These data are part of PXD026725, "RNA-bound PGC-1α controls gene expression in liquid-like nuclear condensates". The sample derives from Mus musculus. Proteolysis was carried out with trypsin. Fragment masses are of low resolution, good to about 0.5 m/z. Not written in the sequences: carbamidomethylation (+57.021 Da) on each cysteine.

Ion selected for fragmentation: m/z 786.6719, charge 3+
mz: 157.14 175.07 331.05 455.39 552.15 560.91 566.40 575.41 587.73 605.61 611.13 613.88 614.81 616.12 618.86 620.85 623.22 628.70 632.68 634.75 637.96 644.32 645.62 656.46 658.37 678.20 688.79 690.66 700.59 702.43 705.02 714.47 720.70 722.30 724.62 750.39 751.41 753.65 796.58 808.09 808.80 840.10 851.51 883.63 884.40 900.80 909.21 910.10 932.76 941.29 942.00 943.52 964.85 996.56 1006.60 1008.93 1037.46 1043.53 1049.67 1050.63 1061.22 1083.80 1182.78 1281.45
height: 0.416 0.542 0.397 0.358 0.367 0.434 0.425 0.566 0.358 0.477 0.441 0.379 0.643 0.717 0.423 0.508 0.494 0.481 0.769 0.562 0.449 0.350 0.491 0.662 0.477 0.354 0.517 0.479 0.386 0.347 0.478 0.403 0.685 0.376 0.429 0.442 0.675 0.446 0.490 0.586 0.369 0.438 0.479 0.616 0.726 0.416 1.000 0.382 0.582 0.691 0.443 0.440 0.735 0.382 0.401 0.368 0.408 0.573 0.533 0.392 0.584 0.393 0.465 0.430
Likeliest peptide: SSSSEDSSSEEEEGQRQPM[Oxidation]KK (probable)
Molecular formula: C90H148N28O44S
Matched intensity: 12%
Bonds covered: 7 of 20
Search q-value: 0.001
Observed mass: 2356.994 Da
Order not shown by the fragments: S3-E5, S9-E10, E11-G14, Q15-K21
Identified fragments: 941.29 y16++; 883.63 y15++; 175.07 b2; 688.79 y11++; 796.58 y13++; 840.10 y14++; 714.47 b14++